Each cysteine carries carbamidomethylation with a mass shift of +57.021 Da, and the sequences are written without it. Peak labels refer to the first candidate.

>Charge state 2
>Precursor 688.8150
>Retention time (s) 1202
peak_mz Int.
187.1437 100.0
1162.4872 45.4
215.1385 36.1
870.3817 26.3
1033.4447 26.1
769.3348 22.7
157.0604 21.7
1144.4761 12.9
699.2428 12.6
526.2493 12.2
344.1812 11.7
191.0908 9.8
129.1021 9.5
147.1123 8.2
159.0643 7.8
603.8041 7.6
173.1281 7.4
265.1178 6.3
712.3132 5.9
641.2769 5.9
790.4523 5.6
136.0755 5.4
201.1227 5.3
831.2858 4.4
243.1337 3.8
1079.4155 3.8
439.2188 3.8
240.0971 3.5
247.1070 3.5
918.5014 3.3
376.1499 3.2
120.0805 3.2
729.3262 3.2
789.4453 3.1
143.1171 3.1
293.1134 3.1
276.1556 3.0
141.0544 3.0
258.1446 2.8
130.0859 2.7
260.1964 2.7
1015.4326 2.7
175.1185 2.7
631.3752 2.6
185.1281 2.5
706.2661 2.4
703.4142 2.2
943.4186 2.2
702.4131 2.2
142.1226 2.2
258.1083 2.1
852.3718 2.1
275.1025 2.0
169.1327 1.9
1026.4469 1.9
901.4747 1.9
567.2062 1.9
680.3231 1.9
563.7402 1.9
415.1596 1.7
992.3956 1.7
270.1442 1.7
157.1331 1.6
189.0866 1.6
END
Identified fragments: nothing assigned
Proposed sequence: unknown
Precursor neutral mass: 1375.615 Da

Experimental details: Proteolysis was carried out with trypsin. Fragmentation technique: HCD.